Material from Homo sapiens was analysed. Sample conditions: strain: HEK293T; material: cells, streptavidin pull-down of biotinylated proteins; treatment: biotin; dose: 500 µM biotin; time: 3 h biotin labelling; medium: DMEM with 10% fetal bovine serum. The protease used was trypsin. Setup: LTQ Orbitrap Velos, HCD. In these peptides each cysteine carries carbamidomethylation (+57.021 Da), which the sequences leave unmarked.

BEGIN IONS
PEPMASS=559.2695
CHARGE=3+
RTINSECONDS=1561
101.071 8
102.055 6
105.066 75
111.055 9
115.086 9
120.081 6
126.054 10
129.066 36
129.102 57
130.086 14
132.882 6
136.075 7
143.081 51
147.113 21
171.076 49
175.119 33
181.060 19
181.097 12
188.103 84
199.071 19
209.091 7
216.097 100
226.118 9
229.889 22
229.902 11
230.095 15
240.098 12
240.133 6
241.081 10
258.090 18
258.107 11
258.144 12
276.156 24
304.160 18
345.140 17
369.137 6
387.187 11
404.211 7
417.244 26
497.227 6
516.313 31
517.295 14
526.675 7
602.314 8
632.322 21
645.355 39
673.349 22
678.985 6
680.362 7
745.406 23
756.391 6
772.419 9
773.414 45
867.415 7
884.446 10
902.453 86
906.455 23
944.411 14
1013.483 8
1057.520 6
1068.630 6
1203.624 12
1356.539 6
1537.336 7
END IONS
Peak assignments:
| m/z | ion |
|---|---|
| 101.071 | imm Q |
| 102.055 | imm E |
| 129.102 | y1-18 |
| 130.086 | y1-17 |
| 147.113 | y1 |
| 188.103 | a2 |
| 199.071 | b2-17 |
| 216.097 | b2 |
| 258.144 | y2-18 |
| 276.156 | y2 |
| 387.187 | y3-17 |
| 404.211 | y3 |
| 517.295 | y4 |
| 602.314 | y10^2 |
| 632.322 | y5 |
| 745.406 | y6 |
| 1203.624 | y10 |
Best candidate: NTPCSENKLDIQEK
Match probability: 0.99
Not ruled out: n/a
Share of listed intensity explained: 34%; Protein's organism: Homo sapiens
Apparently also in the isolation window: SQEQEVLER (2+, m/z 559.28): y1 175.119, y2 304.160, b3 345.140, y3 417.244, y4 516.313, y5 645.355, y6 773.414, y7 902.453